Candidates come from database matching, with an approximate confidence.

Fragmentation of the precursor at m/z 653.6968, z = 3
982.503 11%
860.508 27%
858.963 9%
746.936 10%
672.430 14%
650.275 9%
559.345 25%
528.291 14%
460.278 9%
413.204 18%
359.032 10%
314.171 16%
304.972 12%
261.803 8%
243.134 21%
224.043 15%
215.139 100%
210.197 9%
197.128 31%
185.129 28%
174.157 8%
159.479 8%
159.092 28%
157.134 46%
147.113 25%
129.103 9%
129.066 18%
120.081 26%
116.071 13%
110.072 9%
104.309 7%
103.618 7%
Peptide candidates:
1. EISNALRDTVSTIVE[+14.0157]AVK (40%)
Identified fragments:
982.503 11% = b9-H2O
860.508 27% = y8
858.963 9% = none
746.936 10% = none
672.430 14% = y6
650.275 9% = none
559.345 25% = y5
528.291 14% = none
460.278 9% = y4
413.204 18% = none
359.032 10% = none
314.171 16% = int VE[+14.0157]A
304.972 12% = none
261.803 8% = none
243.134 21% = b2
224.043 15% = none
215.139 100% = a2
210.197 9% = none
197.128 31% = none
185.129 28% = int AL
174.157 8% = none
159.479 8% = none
159.092 28% = none
157.134 46% = int AL-CO
147.113 25% = y1
129.103 9% = y1-H2O
129.066 18% = none
120.081 26% = none
116.071 13% = none
110.072 9% = none
104.309 7% = none
103.618 7% = none

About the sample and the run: In terms of species, the sample is from Bacillus subtilis subsp. subtilis str. 168. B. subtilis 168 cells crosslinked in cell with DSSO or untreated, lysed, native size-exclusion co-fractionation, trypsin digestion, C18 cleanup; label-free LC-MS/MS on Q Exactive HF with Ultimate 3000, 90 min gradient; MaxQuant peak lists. Recorded for this sample: strain: 168. Proteins were digested with trypsin.